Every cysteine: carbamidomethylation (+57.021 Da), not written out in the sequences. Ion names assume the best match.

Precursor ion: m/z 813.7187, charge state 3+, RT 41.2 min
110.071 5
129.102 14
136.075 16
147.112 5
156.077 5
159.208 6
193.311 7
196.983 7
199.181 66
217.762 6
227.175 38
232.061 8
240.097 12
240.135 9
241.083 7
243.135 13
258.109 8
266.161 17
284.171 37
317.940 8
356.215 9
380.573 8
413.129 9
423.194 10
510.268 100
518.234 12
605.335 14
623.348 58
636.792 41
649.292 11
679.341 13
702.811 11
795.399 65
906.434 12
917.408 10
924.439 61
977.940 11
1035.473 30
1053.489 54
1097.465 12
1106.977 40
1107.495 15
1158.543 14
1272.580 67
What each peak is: 147.11 -> y1 +K | 284.17 -> y2 +H | 510.27 -> y4 +PE | 623.35 -> y5 +L | 795.40 -> y7 +GD | 924.44 -> y8 +E | 1053.49 -> y9 +E | 977.94 -> y16^2 | 227.18 -> b2 +LL | 356.22 -> b3 +E | 1272.58 -> b10 | 636.79 -> b10^2 | 129.10 -> y1-H2O | 266.16 -> y2-H2O | 605.34 -> y5-H2O | 906.43 -> y8-H2O | 1035.47 -> y9-H2O | 518.23 -> y9-H2O^2 | 1097.47 -> y18-H2O^2 | 199.18 -> a2 | 240.10 -> int(EQ-H2O) | 243.14 -> int(LE) | 258.11 -> int(EQ) | 110.07 -> immonium H
Call: LLEQWEKDDDIEEGDLPEHK with an M+1 precursor
ID confidence: highly likely, 90%
Theoretical neutral mass: 2437.1285 Da | Intensity explained: 78% | Cleavages seen: 11 of 19 | Source protein: LRP chaperone MESD (MESD, Q14696) | Residues: 66-85

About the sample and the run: The sample material stems from Homo sapiens. The peptides come from proteins digested with trypsin. Fragmentation: HCD.